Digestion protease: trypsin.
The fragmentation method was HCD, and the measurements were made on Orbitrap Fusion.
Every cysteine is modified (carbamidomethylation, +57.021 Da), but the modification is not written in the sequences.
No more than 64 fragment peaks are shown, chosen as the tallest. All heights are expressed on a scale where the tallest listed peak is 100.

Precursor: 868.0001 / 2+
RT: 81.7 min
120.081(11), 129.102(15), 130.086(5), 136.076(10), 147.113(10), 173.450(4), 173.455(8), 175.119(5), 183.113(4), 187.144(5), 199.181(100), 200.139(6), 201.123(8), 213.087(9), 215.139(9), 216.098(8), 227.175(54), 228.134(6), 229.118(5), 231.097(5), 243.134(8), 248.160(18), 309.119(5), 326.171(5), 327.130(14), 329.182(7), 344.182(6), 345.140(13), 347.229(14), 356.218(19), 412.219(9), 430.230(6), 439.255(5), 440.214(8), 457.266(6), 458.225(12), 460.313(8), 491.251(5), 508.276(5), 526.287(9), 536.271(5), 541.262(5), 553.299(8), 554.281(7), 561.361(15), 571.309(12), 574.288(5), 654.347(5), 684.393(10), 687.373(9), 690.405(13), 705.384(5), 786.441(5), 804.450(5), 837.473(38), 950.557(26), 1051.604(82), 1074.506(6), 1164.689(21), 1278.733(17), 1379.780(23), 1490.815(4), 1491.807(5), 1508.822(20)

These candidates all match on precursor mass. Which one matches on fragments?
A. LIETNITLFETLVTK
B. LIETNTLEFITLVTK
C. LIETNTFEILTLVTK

The answer is A. For the b and y ions, the match counts are 18 for A, 15 for B and 14 for C.

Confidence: almost certain
Peak annotations:
- 120.081: imm F
- 129.102: y1-H2O
- 130.086: y1-NH3
- 147.113: y1
- 183.113: int. VT-H2O
- 187.144: int. IT-CO
- 199.181: a2
- 200.139: int. NI-CO
- 201.123: int. VT
- 213.087: int. ET-H2O
- 215.139: int. IT
- 216.098: int. TN
- 227.175: b2
- 228.134: int. NI
- 231.097: int. ET
- 243.134: int. IE
- 248.160: y2
- 326.171: int. IET-H2O
- 327.130: int. ETN-H2O
- 329.182: int. TNI
- 344.182: int. IET
- 345.140: int. ETN
- 347.229: y3
- 356.218: b3
- 430.230: int. TNIT
- 439.255: b4-H2O
- 457.266: b4
- 458.225: int. IETN
- 460.313: y4
- 491.251: int. TLFE
- 553.299: b5-H2O
- 554.281: b5-NH3
- 561.361: y5
- 571.309: b5
- 684.393: b6
- 690.405: y6
- 837.473: y7
- 950.557: y8
- 1051.604: y9
- 1164.689: y10
- 1278.733: y11
- 1379.780: y12
- 1490.815: y13-H2O
- 1491.807: y13-NH3
- 1508.822: y13